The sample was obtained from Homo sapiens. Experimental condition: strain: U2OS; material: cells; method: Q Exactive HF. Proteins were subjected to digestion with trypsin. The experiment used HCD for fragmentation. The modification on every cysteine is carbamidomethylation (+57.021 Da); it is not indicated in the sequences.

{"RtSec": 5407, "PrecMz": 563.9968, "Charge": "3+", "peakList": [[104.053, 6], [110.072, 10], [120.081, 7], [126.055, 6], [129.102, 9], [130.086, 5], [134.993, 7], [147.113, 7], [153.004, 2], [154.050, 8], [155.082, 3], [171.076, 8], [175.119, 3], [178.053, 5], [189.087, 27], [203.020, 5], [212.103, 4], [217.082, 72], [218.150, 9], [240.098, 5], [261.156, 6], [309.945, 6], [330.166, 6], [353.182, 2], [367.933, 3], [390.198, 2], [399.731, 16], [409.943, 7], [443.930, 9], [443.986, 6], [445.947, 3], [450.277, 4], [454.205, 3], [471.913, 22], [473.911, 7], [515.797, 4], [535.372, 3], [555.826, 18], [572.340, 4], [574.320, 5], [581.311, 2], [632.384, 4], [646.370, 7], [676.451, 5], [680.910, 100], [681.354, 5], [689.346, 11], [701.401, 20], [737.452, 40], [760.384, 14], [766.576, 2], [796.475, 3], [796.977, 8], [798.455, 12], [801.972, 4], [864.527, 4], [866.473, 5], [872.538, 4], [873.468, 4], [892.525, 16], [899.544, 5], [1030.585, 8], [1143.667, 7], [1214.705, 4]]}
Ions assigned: y1 +K (147.113), y2 +A (218.150), y7 (701.401), y8 +P (798.455), y8++ (399.731), y12++ (632.384), y13++ +P (680.910), y14++ +L (737.452), y15++ +E (801.972), b2 +SE (217.082), b3 +L (330.166), b8 (892.525), y1-H2O (129.102), y1-NH3 (130.086), a2 (189.087), a8 (864.527), internal PPAAMI (581.311), immonium M (104.053)
Matches:
* SELPIRPVPPAAMIAK - 99%
Theoretical neutral mass: 1688.9647 Da
Mass error: +2.3 ppm
Matched intensity: 56%
Bond coverage: 8 of 15
Observed mass: 1688.969 Da
Order not shown by the fragments: I5-V8, P10-I14